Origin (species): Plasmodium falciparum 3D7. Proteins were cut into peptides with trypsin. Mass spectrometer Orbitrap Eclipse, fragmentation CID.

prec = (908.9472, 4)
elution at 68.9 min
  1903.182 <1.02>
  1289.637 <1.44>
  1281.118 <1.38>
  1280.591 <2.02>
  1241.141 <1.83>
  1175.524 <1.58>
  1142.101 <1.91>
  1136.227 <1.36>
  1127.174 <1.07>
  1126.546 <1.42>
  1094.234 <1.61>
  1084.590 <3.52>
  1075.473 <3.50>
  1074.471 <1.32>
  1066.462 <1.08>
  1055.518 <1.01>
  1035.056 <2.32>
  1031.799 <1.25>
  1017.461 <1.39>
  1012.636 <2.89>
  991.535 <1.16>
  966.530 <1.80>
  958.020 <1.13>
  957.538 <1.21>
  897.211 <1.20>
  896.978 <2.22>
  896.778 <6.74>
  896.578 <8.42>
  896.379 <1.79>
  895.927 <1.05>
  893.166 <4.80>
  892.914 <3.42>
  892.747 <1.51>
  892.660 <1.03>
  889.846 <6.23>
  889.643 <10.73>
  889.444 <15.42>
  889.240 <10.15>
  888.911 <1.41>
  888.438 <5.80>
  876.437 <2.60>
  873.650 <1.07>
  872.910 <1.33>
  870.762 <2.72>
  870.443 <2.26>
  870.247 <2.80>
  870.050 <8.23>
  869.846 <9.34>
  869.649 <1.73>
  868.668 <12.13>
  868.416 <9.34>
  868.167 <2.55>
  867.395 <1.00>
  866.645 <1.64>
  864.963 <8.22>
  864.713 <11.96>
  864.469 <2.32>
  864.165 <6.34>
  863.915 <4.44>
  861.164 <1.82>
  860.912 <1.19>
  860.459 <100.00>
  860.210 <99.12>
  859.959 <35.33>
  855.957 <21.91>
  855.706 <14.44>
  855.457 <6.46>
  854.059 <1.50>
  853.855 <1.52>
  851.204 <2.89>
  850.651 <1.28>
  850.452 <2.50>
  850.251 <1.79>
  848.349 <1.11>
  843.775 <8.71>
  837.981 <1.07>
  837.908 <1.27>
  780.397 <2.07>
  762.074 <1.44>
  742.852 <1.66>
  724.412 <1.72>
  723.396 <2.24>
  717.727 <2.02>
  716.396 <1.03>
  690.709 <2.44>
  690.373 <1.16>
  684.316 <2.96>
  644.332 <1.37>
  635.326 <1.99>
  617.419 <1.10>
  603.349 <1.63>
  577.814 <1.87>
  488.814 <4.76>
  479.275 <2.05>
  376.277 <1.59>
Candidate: [TMT6plex]-K[TMT6plex]EGS[Phospho]DNT[Phospho]DVHEQNILENDK[TMT6plex]NEK[TMT6plex]
Probability: 90%
Modifications: a TMT 6/10/11-plex tag on the N-terminus, a TMT 6/10/11-plex tag on K1, phosphorylation on S4, phosphorylation on T7, a TMT 6/10/11-plex tag on K19 and a TMT 6/10/11-plex tag on K22; Elemental formula: C135[13C]16H248N36[15N]4O58P2; Precursor error: +0.5 ppm; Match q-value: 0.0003; From protein: GTPase-activating protein, putative (PF3D7_0907200, Q8I379); Protein's organism: Plasmodium falciparum; Observed mass: 3631.760 Da; Order not fixed by the main ion series: K1-D5, N6-T7, E11-Q12, N13-I14, L15-E16, N17-D18, K19-E21
Marked peaks: y(1) (376.28), y(4)^2 (488.81), y(6)^2 (603.35), y(8)^2 (724.41), y(10)^2 (837.98), y(12)^2 (966.53), y(13)^2 (1035.06), y(13)^3 (690.37), y(14)^2 (1084.59), y(14)^3 (723.40), y(15)^2 (1142.10), y(17)^2 (1289.64), b(5) (1055.52), y(12)-NH3^2 (958.02), y(17)-NH3^2 (1281.12), b(5)-H3PO4 (957.54), b(5)-H3PO4^2 (479.28), b(8)-H3PO4^2 (684.32), y(13)^3 13C (690.71)